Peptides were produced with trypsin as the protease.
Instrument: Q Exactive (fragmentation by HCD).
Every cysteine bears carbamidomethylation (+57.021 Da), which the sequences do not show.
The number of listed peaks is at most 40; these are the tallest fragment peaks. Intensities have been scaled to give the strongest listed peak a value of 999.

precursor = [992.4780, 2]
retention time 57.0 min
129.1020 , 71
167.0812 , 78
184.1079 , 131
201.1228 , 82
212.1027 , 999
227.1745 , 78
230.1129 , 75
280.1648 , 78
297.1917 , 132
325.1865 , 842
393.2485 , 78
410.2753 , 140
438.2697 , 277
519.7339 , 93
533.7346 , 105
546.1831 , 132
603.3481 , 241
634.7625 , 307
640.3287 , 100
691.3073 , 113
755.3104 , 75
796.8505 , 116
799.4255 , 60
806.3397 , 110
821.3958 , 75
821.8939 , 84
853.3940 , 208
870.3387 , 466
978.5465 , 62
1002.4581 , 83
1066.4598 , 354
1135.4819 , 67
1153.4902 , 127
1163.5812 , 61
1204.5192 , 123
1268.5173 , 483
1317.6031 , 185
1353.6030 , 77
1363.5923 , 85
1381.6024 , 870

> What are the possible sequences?
DIQNM[Oxidation]HDPVSDLPNLLF
ID confidence: very strong

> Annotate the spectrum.
m/z 603.3481: y5
m/z 755.3104: b6
m/z 870.3387: b7
m/z 1066.4598: b9
m/z 533.7346: b9²⁺
m/z 1153.4902: b10
m/z 1268.5173: b11
m/z 634.7625: b11²⁺
m/z 1381.6024: b12
m/z 691.3073: b12²⁺
m/z 796.8505: b14²⁺
m/z 853.3940: b15²⁺
m/z 806.3397: b7-CH4SO
m/z 1002.4581: b9-CH4SO
m/z 1135.4819: b10-H2O
m/z 1204.5192: b11-CH4SO
m/z 1317.6031: b12-CH4SO
m/z 1363.5923: b12-H2O
m/z 201.1228: a2
m/z 1353.6030: a12
m/z 184.1079: internal PN-CO
m/z 212.1027: internal PN
m/z 227.1745: internal LL
m/z 325.1865: internal LPN
m/z 438.2697: internal LPNL

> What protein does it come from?
Nebulette (NEBL, O76041), residues 272 to 288.

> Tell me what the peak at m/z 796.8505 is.
m/z 796.8505, ion b14²⁺, the first 14 residues (DIQNMHDPVSDLPN), charge 2+.

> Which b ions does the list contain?
b6, b7, b9, b10, b11, b12, b14 and b15.